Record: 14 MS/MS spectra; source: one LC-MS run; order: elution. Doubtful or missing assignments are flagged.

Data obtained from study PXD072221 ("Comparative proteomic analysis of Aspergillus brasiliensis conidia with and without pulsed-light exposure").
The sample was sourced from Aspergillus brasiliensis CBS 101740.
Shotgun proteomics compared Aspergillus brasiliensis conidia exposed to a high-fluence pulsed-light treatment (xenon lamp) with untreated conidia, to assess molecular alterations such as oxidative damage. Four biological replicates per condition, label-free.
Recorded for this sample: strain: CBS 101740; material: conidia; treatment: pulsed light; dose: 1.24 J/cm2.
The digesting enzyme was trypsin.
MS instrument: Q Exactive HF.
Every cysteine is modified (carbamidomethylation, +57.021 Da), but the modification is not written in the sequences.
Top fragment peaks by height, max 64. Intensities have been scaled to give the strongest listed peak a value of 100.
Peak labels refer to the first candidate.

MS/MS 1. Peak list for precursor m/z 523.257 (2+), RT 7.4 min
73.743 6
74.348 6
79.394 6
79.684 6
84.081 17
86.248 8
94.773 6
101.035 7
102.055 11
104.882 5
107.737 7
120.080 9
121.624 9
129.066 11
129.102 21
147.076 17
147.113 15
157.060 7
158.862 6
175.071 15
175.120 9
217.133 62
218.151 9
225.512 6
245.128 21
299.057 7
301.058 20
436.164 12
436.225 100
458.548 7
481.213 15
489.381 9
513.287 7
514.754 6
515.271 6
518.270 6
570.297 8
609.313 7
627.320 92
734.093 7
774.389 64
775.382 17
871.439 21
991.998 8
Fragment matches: 147.11 is y1 +K | 218.15 is y2 +A | 570.30 is y6 | 627.32 is y7 +G | 774.39 is y8 +F | 871.44 is y9 +P | 436.23 is y9++ | 175.07 is b2 +SS | 129.10 is y1-H2O | 609.31 is y7-H2O | 157.06 is b2-H2O | 147.08 is a2 | 129.07 is internal-GA | 217.13 is internal-PF-CO | 245.13 is internal-PF | 84.08 is imm(K-NH3) | 120.08 is imm(F)
Peptide call: SSPFGGASHAK
Probability: 99%
Mods: none; Chemical formula: C45H68N14O15; Theoretical neutral mass: 1044.4989 Da; Explained intensity: 69%; Organism: Aspergillus brasiliensis

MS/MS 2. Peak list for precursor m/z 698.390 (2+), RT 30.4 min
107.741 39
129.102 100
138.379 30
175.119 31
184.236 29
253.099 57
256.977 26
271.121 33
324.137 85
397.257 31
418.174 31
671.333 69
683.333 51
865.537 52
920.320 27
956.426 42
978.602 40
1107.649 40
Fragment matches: 397.26 is y3 +HIK | 865.54 is y8 | 978.60 is y9 +L | 1107.65 is y10 +E | 418.17 is b3 +CKE | 129.10 is y1-H2O | 271.12 is b2-H2O
Peptide call: CKELGINALHIK
Probability: 90%
Mods: only the fixed ones; Chemical formula: C61H106N18O17S; Theoretical neutral mass: 1394.7704 Da; Explained intensity: 40%; Organism: Aspergillus brasiliensis

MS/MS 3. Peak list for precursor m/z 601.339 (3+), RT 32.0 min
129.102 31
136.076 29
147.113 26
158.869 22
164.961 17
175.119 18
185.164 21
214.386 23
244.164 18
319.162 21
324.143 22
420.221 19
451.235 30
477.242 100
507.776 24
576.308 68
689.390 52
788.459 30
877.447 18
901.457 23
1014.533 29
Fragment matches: 175.12 is y1 +R | 420.22 is y4 +GST | 477.24 is y5 +G | 576.31 is y6 +V | 689.39 is y7 +L | 788.46 is y8 +V | 901.46 is b8 | 451.24 is b8++ | 1014.53 is b9 +I | 507.78 is b9++
Peptide call: VKKSEVDDIVLVGGSTR
Probability: 90%
Mods: none; Chemical formula: C77H136N22O27; Theoretical neutral mass: 1800.9945 Da; Explained intensity: 61%; Organism: Aspergillus brasiliensis

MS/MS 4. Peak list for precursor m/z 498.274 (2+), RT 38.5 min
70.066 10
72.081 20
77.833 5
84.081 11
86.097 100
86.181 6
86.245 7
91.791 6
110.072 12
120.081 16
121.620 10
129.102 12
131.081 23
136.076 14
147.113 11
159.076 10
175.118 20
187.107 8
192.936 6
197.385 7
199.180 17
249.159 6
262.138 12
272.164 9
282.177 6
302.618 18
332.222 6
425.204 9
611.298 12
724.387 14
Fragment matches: 147.11 is y1 +K | 262.14 is y2 +D | 425.20 is y3 +Y | 611.30 is y5 +SV | 724.39 is y6 +L | 159.08 is b2 +SA | 272.16 is b3 +I | 129.10 is y1-H2O | 131.08 is a2 | 187.11 is internal-SV | 72.08 is imm(V) | 84.08 is imm(K-NH3) | 86.10 is imm(L/I) | 136.08 is imm(Y)
Peptide call: SAILSVYDK
Probability: 99%
Mods: none; Chemical formula: C45H74N10O15; Theoretical neutral mass: 994.5335 Da; Explained intensity: 63%; Organism: Aspergillus brasiliensis

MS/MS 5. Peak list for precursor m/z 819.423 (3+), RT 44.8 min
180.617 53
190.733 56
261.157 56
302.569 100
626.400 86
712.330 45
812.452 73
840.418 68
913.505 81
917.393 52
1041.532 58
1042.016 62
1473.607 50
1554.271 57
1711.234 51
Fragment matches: 626.40 is y5 | 812.45 is y7 +GE | 913.51 is y8 +T | 1041.53 is y18++ | 261.16 is b2 +IF | 712.33 is internal-PPKEEM
Peptide call: IFNPPKEEMKDDVTGEPLIQR
Probability: 90%
Mods: none; Chemical formula: C108H174N28O35S; Theoretical neutral mass: 2455.2417 Da; Explained intensity: 42%; Organism: Aspergillus brasiliensis

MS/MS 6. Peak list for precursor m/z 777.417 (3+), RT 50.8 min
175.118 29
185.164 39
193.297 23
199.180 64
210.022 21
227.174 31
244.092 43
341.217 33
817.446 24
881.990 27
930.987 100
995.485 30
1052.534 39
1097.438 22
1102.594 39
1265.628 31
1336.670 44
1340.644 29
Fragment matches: 175.12 is y1 +R | 817.45 is y7 | 1102.59 is y10 +GLD | 1265.63 is y11 +Y | 1336.67 is y12 +A | 930.99 is y18++ | 1052.53 is y20++ +NE | 227.17 is b2 +II | 341.22 is b3 +N | 199.18 is a2 | 244.09 is internal-NE
Peptide call: IINEPTAAAIAYGLDKKAEGER
Probability: 90%
Mods: none; Chemical formula: C102H168N28O34; Theoretical neutral mass: 2329.2278 Da; Explained intensity: 71%; Organism: Aspergillus brasiliensis

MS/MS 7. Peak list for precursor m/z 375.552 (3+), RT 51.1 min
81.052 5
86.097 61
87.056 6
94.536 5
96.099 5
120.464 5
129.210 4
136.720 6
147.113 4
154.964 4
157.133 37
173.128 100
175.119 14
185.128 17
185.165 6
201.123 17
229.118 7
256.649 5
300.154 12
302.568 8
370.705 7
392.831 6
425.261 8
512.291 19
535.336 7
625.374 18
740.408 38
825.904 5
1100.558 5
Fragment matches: 175.12 is y1 +R | 425.26 is y3 +HL | 512.29 is y4 +S | 256.65 is y4++ | 625.37 is y5 +L | 740.41 is y6 +D | 370.71 is y6++ | 201.12 is b2 +SL | 173.13 is a2 | 157.13 is internal-LA-CO | 185.13 is internal-LA | 229.12 is internal-LD | 300.15 is internal-ALD | 86.10 is imm(L/I)
Peptide call: SLALDLSHLR
Probability: 99%
Mods: none; Chemical formula: C49H85N15O15; Theoretical neutral mass: 1123.6350 Da; Explained intensity: 82%; Organism: Aspergillus brasiliensis

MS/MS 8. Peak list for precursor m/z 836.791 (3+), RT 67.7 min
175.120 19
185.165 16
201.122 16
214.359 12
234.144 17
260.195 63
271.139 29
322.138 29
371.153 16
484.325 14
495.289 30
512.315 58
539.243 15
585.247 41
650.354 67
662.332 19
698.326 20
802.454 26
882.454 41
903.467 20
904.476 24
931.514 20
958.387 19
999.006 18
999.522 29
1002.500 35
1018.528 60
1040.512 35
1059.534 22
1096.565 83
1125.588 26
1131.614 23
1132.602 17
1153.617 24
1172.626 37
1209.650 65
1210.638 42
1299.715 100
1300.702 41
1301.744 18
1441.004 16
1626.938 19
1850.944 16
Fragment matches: 260.20 is y2 +LK | 802.45 is y7 | 931.51 is y8 +E | 1018.53 is y9 +S | 1131.61 is y10 +L | 1299.72 is y12 +PA | 650.35 is y12++ | 999.01 is y19++ | 512.32 is b5 | 882.45 is b9 | 1096.57 is b11 +VD | 1209.65 is b12 +L | 1153.62 is y22-NH3++ | 495.29 is b5-NH3 | 1172.63 is b23-H2O++ | 201.12 is internal-LS | 271.14 is internal-GVN | 371.15 is internal-PGTD | 585.25 is internal-PGTDVD
Peptide call: KGVNLPGTDVDLPALSEKDIADLK
Probability: 90%
Mods: none; Chemical formula: C110H186N28O38; Theoretical neutral mass: 2507.3483 Da; Explained intensity: 60%; Organism: Aspergillus brasiliensis

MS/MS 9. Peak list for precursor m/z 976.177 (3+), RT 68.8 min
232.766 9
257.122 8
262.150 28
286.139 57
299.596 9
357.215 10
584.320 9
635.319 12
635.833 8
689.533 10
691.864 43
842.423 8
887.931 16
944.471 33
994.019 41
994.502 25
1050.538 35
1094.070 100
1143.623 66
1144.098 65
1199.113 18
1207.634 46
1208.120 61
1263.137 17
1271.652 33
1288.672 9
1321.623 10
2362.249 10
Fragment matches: 635.32 is y10++ | 691.86 is y11++ +L | 887.93 is y14++ +NYD | 944.47 is y15++ +I | 994.02 is y16++ +V | 1050.54 is y17++ +L | 1094.07 is y18++ +S | 1143.62 is y19++ +V | 1207.63 is y20++ +Q | 1271.65 is y21++ +Q | 286.14 is b3 +GID | 1199.11 is y20-NH3++ | 1263.14 is y21-NH3++ | 257.12 is internal-QQ
Peptide call: GIDVQQVSLVINYDLPANRENYIHR
Probability: 90%
Mods: none; Chemical formula: C129H204N38O40; Theoretical neutral mass: 2925.5097 Da; Explained intensity: 66%; Organism: Aspergillus brasiliensis

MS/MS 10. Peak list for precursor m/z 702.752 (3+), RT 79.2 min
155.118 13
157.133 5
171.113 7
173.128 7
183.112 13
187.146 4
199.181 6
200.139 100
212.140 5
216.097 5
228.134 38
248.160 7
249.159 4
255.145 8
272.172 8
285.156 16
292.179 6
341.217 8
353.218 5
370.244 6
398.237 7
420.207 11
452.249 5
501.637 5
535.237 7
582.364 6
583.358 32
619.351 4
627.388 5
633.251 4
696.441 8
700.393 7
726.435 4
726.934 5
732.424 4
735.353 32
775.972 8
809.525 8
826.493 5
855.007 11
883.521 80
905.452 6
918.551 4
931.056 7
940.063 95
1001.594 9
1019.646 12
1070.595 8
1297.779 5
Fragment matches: 272.17 is y2 +PR | 583.36 is y5 +PTI | 292.18 is y5++ | 696.44 is y6 +I | 809.53 is y7 +I | 1019.65 is y9 +PI | 726.44 is y12++ +FRE | 775.97 is y13++ +V | 826.49 is y14++ +T | 855.01 is y15++ +G | 883.52 is y16++ +G | 940.06 is y17++ +L | 228.13 is b2 +NI | 341.22 is b3 +L | 398.24 is b4 +G | 255.15 is y2-NH3 | 931.06 is y17-H2O++ | 200.14 is a2 | 370.24 is a4 | 216.10 is internal-GGT | 726.93 is y12++ isotope
Peptide call: NILGGTVFREPIIIPTIPR
Probability: 99%
Mods: none; Chemical formula: C98H164N26O25; Theoretical neutral mass: 2105.2361 Da; Explained intensity: 68%; Organism: Aspergillus brasiliensis
Apparently also in the isolation window: LGNLIAIYDDNGISIDGDTK (3+, m/z 703.02): 171.11 is b2 | 248.16 is y2 | 285.16 is b3 | 420.21 is y4 | 535.24 is y5 | 582.36 is b6 | 735.35 is y7 | 905.45 is y9

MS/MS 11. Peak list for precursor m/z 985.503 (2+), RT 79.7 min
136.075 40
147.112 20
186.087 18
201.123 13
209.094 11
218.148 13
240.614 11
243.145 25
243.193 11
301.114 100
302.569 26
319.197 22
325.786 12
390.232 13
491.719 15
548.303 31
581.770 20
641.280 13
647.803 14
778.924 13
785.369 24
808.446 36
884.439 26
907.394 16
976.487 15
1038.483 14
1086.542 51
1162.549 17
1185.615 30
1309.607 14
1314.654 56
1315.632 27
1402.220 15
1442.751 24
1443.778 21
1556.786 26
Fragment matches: 147.11 is y1 +K | 218.15 is y2 +A | 319.20 is y3 +T | 390.23 is y4 +A | 548.30 is y6 +AS | 808.45 is y8 +FL | 1086.54 is y10 +YD | 1185.62 is y11 +V | 1314.65 is y12 +E | 1442.75 is y13 +K | 1556.79 is y14 +N | 186.09 is b2 +AN | 301.11 is b3 +D | 785.37 is b7 | 884.44 is b8 +V | 1162.55 is b10 +YD | 581.77 is b10++ | 1309.61 is b11 +F | 201.12 is y2-NH3 | 976.49 is precursor-H2O++ | 243.15 is internal-NK | 136.08 is imm(Y)
Peptide call: ANDINKEVYDFLASATAK
Probability: 90%
Mods: none; Chemical formula: C87H136N22O30; Theoretical neutral mass: 1968.9793 Da; Explained intensity: 74%; Organism: Aspergillus brasiliensis

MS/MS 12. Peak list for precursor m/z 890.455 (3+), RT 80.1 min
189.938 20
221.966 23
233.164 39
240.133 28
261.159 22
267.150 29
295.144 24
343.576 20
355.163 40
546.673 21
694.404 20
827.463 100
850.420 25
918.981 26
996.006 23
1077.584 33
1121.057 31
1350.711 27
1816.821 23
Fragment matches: 827.46 is y8 | 1077.58 is y10 +HL | 1350.71 is y12 +CI | 918.98 is y16++ | 1121.06 is y20++ | 261.16 is b2 +FL | 233.16 is a2 | 240.13 is internal-PAA
Peptide call: FLPAADAM[Oxidation]LEMICIHLPSPVTAQK
Probability: 80%
Also possible: FLPAADAMLEM[Oxidation]ICIHLPSPVTAQK [10%]
These differ only in where the modification sits.
Organism: Aspergillus brasiliensis

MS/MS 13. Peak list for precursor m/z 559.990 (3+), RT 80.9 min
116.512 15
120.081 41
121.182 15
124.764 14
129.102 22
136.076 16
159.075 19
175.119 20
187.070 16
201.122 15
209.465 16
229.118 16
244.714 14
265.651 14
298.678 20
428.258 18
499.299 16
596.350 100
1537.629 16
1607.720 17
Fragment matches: 175.12 is y1 +R | 428.26 is y4 +GVP | 499.30 is y5 +A | 596.35 is y6 +P | 298.68 is y6++ | 187.07 is b2 +DA | 159.08 is a2
Peptide call: DALAGSEIVLIPAGVPR
Probability: 90%
Mods: none; Chemical formula: C75H128N20O23; Theoretical neutral mass: 1676.9461 Da; Explained intensity: 48%; Organism: Aspergillus brasiliensis

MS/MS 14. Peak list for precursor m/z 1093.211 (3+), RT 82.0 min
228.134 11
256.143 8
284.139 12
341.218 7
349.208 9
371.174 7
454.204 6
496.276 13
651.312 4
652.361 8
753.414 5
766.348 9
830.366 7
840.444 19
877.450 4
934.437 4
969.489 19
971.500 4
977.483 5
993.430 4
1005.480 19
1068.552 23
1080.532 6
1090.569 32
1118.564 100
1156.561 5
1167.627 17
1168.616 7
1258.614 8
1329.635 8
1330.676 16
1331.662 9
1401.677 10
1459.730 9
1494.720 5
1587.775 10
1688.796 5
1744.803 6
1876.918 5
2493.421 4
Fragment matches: 349.21 is y3 +TTK | 496.28 is y4 +F | 652.36 is y6 +GV | 753.41 is y7 +T | 840.44 is y8 +S | 969.49 is y9 +E | 1068.55 is y10 +V | 1167.63 is y11 +V | 1330.68 is y12 +Y | 1459.73 is y13 +E | 1587.78 is y15 +GA | 1876.92 is y18 +STT | 1080.53 is y20++ +PW | 766.35 is b6 | 934.44 is b8 +PA | 1005.48 is b9 +A | 1118.56 is b10 +I | 1401.68 is b12 +PW | 977.48 is a9 | 1090.57 is a10 | 256.14 is internal-PW-CO | 284.14 is internal-PW
Peptide call: FFAERDPAAIPWSTTGAEYVVESTGVFTTK
Probability: 99%
Mods: none; Chemical formula: C151H221N35O47; Theoretical neutral mass: 3276.5979 Da; Explained intensity: 76%; Organism: Aspergillus brasiliensis